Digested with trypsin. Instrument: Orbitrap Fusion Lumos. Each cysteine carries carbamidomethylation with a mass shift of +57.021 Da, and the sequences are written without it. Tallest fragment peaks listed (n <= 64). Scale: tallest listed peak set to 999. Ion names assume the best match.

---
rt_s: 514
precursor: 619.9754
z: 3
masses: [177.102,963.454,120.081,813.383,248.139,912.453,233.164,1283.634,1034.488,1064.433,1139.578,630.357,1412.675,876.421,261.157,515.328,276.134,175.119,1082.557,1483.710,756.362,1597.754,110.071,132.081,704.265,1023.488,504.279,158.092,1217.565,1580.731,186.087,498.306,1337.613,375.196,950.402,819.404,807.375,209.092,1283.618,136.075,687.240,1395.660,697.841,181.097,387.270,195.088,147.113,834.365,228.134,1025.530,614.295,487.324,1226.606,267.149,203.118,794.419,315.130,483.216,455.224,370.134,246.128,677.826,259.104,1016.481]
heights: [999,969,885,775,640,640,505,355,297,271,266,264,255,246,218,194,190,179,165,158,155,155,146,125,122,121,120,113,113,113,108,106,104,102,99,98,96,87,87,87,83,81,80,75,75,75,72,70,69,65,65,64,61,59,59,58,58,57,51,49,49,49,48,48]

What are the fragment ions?
175.119 is y1, 504.279 is y4, 756.362 is y6, 813.383 is y7, 912.453 is y8, 1025.530 is y9, 1082.557 is y10, 1139.578 is y11, 1226.606 is y12, 1283.634 is y13, 1412.675 is y14, 1597.754 is y16, 261.157 is b2, 677.826 is b14²⁺, 158.092 is y1-NH3, 1395.660 is y14-NH3, 697.841 is y14-H2O²⁺, 1580.731 is y16-NH3, 1337.613 is b14-NH3, 233.164 is a2, 614.295 is p-NH3³⁺, 186.087 is NA internal, 195.088 is GH internal, 228.134 is LN internal, 259.104 is GSGG internal, 315.130 is NAE internal, 110.071 is imm(H), 120.081 is imm(F)

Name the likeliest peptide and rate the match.
  FLNAEGSGGIVGHDEISR [99%]

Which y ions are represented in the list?
y1, y4, y6, y7, y8, y9, y10, y11, y12, y13, y14 and y16.

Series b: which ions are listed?
b2 and b14.

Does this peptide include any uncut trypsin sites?
No.

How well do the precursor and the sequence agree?
Against the calculated m/z of 619.9745, the error is +1.4 ppm.